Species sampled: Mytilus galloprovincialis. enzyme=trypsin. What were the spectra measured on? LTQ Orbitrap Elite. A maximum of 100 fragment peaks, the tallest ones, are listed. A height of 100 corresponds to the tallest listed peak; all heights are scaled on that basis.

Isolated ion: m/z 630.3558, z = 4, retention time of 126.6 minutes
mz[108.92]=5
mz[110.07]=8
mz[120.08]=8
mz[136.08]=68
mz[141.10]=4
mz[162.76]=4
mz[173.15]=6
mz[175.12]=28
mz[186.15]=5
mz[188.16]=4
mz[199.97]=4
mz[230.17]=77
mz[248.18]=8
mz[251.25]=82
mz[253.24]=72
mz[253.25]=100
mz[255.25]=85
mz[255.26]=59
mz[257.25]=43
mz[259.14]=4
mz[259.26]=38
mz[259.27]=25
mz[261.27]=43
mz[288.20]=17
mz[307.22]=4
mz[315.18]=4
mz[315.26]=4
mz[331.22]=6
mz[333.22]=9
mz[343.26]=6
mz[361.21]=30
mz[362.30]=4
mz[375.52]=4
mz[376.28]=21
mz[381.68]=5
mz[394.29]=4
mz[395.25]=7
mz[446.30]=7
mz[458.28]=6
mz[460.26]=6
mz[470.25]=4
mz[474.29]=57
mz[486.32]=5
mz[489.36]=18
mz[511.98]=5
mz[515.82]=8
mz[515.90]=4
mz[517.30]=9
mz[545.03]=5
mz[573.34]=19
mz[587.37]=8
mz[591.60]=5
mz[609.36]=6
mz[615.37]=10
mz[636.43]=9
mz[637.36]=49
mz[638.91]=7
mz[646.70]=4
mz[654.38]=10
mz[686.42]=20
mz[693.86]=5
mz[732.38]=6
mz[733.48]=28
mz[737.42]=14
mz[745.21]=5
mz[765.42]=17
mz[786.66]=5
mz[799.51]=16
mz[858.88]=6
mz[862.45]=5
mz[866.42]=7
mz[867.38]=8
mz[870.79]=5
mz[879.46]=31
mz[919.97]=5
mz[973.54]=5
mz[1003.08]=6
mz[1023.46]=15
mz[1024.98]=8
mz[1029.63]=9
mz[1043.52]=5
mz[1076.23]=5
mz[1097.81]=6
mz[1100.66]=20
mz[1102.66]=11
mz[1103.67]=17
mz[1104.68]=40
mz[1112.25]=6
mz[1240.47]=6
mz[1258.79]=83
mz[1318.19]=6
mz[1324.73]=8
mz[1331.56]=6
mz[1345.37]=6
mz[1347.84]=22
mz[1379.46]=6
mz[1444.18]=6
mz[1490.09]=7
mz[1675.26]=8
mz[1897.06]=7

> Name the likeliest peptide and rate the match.
(tmt)-MIYQNYEAGK(tmt)EPFIK(tmt)
P(correct): 0.99

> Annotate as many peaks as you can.
120.08 is F immonium, 136.08 is Y immonium, 230.17 is tag ion, 333.22 is a1, 361.21 is b1, 376.28 is y1, 446.30 is a2, 474.29 is b2, 486.32 is int. AGK(tmt), 489.36 is y2, 609.36 is a3, 615.37 is int. EAGK(tmt), 636.43 is y3, 637.36 is b3, 638.91 is y7^2, 733.48 is y4, 765.42 is b4, 879.46 is b5, 1258.79 is y7-18, 1347.84 is y8

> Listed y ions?
y1, y2, y3, y4, y7 and y8.

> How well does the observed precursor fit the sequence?
Compared with the calculated m/z (630.3550), the error amounts to +1.2 ppm.

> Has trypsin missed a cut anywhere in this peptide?
1, after K10.

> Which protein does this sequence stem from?
glutathione transferase (MGAL_10B017881, A0A8B6DSG8), residues 106 to 120; the same sequence is also encoded elsewhere (other genes: 1).